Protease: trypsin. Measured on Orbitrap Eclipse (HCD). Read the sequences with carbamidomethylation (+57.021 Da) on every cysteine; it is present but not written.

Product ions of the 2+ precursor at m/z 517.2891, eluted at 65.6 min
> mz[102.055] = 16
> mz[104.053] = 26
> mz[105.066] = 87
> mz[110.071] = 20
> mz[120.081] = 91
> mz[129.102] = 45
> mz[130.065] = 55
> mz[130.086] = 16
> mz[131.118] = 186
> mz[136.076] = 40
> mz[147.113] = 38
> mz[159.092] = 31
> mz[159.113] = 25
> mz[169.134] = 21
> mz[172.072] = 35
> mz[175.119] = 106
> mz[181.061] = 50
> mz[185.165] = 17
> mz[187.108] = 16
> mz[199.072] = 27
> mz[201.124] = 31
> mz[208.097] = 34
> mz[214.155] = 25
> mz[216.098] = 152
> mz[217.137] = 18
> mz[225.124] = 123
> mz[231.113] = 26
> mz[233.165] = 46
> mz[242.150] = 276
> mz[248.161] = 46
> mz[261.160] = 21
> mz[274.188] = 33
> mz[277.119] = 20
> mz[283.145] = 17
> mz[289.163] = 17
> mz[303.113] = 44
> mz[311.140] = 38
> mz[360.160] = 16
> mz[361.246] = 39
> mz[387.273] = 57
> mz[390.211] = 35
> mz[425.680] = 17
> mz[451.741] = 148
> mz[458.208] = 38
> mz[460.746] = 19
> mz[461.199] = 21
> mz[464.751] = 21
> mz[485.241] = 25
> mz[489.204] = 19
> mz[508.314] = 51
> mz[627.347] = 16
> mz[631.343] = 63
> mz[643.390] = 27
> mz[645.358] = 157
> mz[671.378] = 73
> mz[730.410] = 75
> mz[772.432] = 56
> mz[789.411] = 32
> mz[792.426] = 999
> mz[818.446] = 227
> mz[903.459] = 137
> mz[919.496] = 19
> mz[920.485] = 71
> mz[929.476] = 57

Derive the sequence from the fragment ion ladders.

With a charge of 2+, the precursor at m/z 517.2891 amounts to 1032.564 Da as a neutral molecule.

Take water plus a proton (19.018) as the start and read the y series from the C-terminus:
y1 175.119: +156.101 = R
y2 274.188: +99.069 = V
y3 387.273: +113.085 = L/I
y5 645.358: +258.085 = a gap consistent with E + E
y6 792.426: +147.068 = F
y7 920.485: +128.059 = Q
Last y ion to MH+: 113.09 = L/I

From these steps alone: LQF(258.085 Da)LVR. L stands for leucine or isoleucine, which have the same mass.

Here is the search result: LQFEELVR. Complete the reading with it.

258.085: EE, 258.085 by calculation
Total: 1032.560 Da calculated, 1032.564 Da from the precursor.

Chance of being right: 99%
Peak annotations: 175.119 [y1], 274.188 [y2], 387.273 [y3], 645.358 [y5], 792.426 [y6], 920.485 [y7], 460.746 [y7++], 242.150 [b2], 627.347 [y5-H2O], 903.459 [y7-NH3], 451.741 [y7-H2O++], 225.124 [b2-NH3], 214.155 [a2], 277.119 [int. FE], 102.055 [imm(E)], 120.081 [imm(F)]